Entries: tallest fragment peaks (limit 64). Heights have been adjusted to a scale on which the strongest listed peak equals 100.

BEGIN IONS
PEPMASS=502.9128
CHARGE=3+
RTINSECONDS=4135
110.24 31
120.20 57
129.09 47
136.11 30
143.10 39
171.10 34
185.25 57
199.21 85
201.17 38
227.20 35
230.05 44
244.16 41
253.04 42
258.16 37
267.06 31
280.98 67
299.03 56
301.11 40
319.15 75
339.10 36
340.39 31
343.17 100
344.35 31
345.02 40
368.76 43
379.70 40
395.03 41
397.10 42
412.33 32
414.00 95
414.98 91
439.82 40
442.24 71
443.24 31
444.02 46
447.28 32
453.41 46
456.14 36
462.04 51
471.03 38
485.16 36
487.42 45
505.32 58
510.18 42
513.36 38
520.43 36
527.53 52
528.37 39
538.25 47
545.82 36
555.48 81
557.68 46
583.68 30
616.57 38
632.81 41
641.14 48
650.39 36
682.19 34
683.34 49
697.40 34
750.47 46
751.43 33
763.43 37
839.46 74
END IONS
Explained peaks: y2 +YA 253.04, y4 +HD 505.32, y12²⁺ 697.40, b3 +LDN 343.17, b4 +V 442.24, b5 +L 555.48, a2 201.17, y7 or b8 839.46, immonium H 110.24, immonium Y 136.11
Peptide matches:
* LDNVLLGNYHDYA | almost certain, 99%
Theoretical neutral mass: 1505.7151 Da
Error: +1.0 ppm
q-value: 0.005
Observed mass: 1505.717 Da
Residues whose order the peaks leave open: D2-N3, L6-Y9, H10-D11, Y12-A13

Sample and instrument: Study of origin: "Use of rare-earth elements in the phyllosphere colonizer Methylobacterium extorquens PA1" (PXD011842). This one is from Methylorubrum extorquens PA1. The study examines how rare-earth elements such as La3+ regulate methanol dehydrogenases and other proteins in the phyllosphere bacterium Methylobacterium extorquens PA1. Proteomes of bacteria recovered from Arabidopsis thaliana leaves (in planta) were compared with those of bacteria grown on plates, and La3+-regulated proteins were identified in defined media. Recorded for this sample: strain: PA1; material: bacterial cells. Proteins were digested with trypsin. Recorded with HCD fragmentation (instrument: Orbitrap Fusion). Fragment tolerance: 0.5 m/z.